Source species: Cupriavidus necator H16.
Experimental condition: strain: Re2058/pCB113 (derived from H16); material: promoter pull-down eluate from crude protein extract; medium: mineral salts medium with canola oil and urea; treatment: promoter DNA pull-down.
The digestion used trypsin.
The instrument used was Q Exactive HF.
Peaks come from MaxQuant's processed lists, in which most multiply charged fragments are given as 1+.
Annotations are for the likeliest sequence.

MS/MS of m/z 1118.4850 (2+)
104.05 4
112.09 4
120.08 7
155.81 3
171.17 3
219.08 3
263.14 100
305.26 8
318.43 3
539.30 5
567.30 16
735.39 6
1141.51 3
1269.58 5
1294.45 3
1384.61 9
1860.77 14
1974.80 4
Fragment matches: {"263.14": "y2", "567.30": "b4", "735.39": "b6", "1269.58": "b11", "1384.61": "b12", "1860.77": "b16", "539.30": "a4", "104.05": "imm. M", "112.09": "imm. R-NH3", "120.08": "imm. F"}
Hits:
1. [+57.0215]-RPQQPASNGFEDMDDDIPF (prob. 0.35)
Measured neutral mass: 2234.955 Da